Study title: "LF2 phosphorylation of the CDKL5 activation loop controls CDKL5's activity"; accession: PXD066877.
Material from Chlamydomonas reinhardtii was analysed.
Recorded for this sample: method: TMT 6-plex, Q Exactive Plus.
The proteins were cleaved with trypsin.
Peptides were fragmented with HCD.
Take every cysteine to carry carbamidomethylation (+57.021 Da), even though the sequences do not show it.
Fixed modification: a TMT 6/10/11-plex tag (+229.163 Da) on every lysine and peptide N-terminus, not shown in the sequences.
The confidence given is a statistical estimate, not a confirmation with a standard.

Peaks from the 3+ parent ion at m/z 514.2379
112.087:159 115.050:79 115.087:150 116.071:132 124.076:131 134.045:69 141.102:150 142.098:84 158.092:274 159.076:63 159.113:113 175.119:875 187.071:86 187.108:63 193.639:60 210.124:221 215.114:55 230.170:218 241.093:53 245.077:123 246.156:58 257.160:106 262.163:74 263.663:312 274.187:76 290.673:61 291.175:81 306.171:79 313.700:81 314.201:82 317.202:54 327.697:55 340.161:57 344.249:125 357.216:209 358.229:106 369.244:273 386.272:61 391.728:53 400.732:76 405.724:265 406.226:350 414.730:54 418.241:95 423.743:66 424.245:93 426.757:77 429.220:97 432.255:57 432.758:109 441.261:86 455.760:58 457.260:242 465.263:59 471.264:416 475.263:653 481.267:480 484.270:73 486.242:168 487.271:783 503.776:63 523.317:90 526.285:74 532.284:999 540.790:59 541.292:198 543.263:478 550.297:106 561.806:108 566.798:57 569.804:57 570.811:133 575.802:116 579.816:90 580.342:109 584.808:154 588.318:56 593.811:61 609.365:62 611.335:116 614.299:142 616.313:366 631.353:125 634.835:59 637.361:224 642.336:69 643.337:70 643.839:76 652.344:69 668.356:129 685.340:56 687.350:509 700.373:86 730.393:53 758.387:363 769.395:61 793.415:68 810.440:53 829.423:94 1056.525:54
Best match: QEEAAAAGGGGS[Phospho]AR, probability 99%
Modified residues: phosphorylation on S12
Chemical formula: C55[13C]4H99N19[15N]O26P
Calculated monoisotopic mass: 1539.6882 Da
Mass error: +2.4 ppm
Matched intensity: 32%
Bonds covered: 8 of 13
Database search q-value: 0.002
Neutral mass: 1539.692 Da
Assignments: y1 = 175.119; y2 = 246.156; b1 = 358.229; b2 = 487.271; b3 = 616.313; b4 = 687.350; b5 = 758.387; b6 = 829.423; y1-NH3 = 158.092; y5-H3PO4 = 429.220; y5-H3PO4(2+) = 215.114; y6-H3PO4 = 486.242; y7-H3PO4 = 543.263; y8-H3PO4 = 614.299; y9-H3PO4 = 685.340; a3 = 588.318; a5 = 730.393; imm R-NH3 = 112.087; cleaved tag = 230.170